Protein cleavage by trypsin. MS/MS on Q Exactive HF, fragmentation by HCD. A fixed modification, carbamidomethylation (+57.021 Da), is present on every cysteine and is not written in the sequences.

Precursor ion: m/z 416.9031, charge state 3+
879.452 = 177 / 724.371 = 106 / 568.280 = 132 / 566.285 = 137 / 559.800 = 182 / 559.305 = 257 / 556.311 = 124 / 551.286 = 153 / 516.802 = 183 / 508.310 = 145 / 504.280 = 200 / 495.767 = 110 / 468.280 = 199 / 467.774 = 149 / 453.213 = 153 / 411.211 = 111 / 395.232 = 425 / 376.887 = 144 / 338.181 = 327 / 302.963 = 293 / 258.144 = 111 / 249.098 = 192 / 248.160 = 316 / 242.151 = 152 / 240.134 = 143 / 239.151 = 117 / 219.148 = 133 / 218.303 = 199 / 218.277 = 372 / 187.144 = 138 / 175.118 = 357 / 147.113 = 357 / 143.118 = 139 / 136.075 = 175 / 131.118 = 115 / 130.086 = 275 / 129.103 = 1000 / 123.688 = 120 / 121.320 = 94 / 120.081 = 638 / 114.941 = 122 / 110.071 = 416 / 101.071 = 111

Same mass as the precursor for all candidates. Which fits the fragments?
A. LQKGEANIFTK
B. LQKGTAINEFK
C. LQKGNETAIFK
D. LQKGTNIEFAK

Answer: A
Matched b and y fragment ions: 8 for A, 4 for B, 4 for C and 4 for D.

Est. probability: 99%
Marked peaks:
129.103 → y1-H2O
120.081 → imm F
395.232 → y3
147.113 → y1
248.160 → y2
130.086 → y1-NH3
559.305 → y10-H2O^2
504.280 → y9^2
559.800 → y10-NH3^2
879.452 → y8
242.151 → b2
508.310 → y4
556.311 → b5
101.071 → imm Q
495.767 → y9-NH3^2
724.371 → b7-NH3